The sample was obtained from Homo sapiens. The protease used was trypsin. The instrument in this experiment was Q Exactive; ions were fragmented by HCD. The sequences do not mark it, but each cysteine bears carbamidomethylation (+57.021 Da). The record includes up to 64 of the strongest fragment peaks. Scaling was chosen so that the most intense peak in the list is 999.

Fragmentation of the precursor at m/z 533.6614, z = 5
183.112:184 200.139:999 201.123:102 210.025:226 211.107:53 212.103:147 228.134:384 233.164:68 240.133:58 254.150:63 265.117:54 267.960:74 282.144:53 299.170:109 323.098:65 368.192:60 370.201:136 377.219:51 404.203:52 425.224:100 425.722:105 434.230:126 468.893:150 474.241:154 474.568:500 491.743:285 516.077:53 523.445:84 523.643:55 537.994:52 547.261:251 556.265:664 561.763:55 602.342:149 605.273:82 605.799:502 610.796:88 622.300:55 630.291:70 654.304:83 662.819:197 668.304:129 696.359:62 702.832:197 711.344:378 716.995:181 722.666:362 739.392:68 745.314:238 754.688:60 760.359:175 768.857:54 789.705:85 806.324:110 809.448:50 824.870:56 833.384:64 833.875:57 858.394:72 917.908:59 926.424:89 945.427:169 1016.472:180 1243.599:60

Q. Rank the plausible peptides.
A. NLASIGEKWEDPNVEDQHKNQGR, confident

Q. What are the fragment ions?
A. int. SI-18 at 183.112, a2 at 200.139, int. SI at 201.123, b2-17 at 211.107, int. PN at 212.103, b2 at 228.134, b3-17 at 282.144, b3 at 299.170, b4-18 at 368.192, y6^2 at 370.201, y10^3 at 404.203, y7-17^2 at 425.722, y7^2 at 434.230, y4 at 474.241, y12^3 at 474.568, y8^2 at 491.743, y9-18^2 at 547.261, y9^2 at 556.265, y5 at 602.342, y10^2 at 605.799, b11^2 at 622.300, y11-17^2 at 654.304, y11^2 at 662.819, y12-17^2 at 702.832, y12^2 at 711.344, y18^3 at 722.666, y6 at 739.392, y19^3 at 760.359, y13^2 at 768.857, y14-17^2 at 824.870, y14^2 at 833.384, y15-17^2 at 917.908, y15^2 at 926.424, b11 at 1243.599

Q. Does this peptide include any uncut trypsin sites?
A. After K8 and K19; 2 in total.

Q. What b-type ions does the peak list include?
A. b2, b3 and b11.

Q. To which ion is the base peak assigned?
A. m/z 200.139 is due to a2, that is, the first 2 residues (NL), charge 1+, minus CO.

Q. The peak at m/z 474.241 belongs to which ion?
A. The peak at m/z 474.241 comes from y4, that is, the last 4 residues (NQGR), charge 1+.